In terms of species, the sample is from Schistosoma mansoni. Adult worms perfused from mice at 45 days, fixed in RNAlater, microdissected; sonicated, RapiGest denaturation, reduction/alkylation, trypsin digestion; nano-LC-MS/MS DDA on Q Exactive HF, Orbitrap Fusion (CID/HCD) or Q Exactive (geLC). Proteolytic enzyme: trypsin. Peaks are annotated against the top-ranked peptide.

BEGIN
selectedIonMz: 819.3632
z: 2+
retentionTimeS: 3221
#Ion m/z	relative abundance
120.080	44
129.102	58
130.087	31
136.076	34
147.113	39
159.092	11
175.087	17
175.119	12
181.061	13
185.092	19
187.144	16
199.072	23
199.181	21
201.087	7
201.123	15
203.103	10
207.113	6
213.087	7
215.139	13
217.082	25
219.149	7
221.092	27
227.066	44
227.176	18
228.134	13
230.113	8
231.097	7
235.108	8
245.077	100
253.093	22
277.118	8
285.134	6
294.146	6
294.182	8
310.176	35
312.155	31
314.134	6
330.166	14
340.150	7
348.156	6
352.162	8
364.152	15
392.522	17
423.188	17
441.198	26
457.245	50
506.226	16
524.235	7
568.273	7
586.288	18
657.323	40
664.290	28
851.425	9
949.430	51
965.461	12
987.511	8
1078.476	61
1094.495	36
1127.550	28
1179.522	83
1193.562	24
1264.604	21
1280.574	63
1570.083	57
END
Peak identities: {"y1+ +K": 147.113, "y2+ +Y": 310.176, "y3+ +F": 457.245, "y4+ +E": 586.288, "y5+ +A": 657.323, "y7+ +EY": 949.430, "y8+ +E": 1078.476, "y9+ +T": 1179.522, "y10+ +T": 1280.574, "b2+ +ED": 245.077, "y1-H2O+": 129.102, "y1-NH3+": 130.087, "y4-H2O+": 568.273, "b2-H2O+": 227.066, "b3-H2O+": 340.150, "b4-H2O+": 441.198, "a2+": 217.082, "a3+": 330.166, "int TT-H2O": 185.092, "int IT-CO": 187.144, "int AE": 201.087, "int TT": 203.103, "int YA-CO": 207.113, "int TE-H2O": 213.087, "int IT": 215.139, "int TE": 231.097, "int YA": 235.108, "int EF": 277.118, "int AEF": 348.156, "int EYA": 364.152, "imm. F": 120.080, "imm. Y": 136.076}
Proposed peptide: EDITTEEYAEFYK [confident, 99%]
Elemental formula: C74H104N14O28 | Precursor error: -1.6 ppm | Share of listed intensity explained: 63% | Backbone bonds with an ion: 10 of 12 | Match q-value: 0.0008 | Measured neutral mass: 1636.712 Da | Termini: one end was not made by the enzyme